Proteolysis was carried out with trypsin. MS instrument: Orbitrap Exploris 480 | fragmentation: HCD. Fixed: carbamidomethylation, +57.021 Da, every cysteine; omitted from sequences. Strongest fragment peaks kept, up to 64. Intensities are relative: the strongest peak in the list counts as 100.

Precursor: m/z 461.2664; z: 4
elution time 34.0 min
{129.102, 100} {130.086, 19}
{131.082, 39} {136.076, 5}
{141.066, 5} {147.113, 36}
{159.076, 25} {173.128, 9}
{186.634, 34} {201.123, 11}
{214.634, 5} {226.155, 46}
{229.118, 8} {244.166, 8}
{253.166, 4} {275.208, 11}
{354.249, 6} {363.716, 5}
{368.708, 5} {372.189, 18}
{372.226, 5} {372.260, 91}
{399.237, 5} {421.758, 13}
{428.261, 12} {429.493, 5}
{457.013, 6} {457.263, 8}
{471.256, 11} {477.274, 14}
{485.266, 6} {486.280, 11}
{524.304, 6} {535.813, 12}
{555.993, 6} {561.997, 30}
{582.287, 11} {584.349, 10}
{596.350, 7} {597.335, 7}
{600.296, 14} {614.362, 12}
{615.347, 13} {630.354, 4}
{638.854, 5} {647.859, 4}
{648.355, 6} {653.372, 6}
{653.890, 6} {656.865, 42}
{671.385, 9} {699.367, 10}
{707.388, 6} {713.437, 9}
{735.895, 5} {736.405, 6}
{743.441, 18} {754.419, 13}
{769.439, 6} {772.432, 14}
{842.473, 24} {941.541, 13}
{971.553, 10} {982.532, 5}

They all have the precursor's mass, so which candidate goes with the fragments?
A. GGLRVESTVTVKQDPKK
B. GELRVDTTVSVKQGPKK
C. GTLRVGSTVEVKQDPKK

Choice C (GTLRVGSTVEVKQDPKK).

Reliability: 99%
Peak assignments: 129.102 (y1-H2O) | 130.086 (y1-NH3) | 131.082 (a2) | 141.066 (b2-H2O) | 147.113 (y1) | 159.076 (b2) | 173.128 (int. TV-CO) | 186.634 (y3²⁺) | 201.123 (int. TV) | 214.634 (b4²⁺) | 226.155 (int. PK) | 229.118 (int. VE) | 244.166 (a3) | 275.208 (y2) | 354.249 (y3-H2O) | 372.189 (int. KQD) | 372.226 (y6²⁺) | 372.260 (y3) | 421.758 (y7²⁺) | 428.261 (b4) | 457.013 (precursor-NH3⁴⁺) | 457.263 (precursor-NH3⁴⁺ M+1) | 471.256 (int. VKQD) | 477.274 (y8-H2O²⁺) | 486.280 (y8²⁺) | 524.304 (y14³⁺) | 535.813 (y9²⁺) | 561.997 (y15³⁺) | 584.349 (b6) | 597.335 (y5-H2O) | 614.362 (b12²⁺) | 615.347 (y5) | 653.372 (b7-H2O) | 671.385 (b7) | 735.895 (b14²⁺) | 743.441 (y6) | 754.419 (b8-H2O) | 772.432 (b8) | 971.553 (y8) | 982.532 (b10-H2O)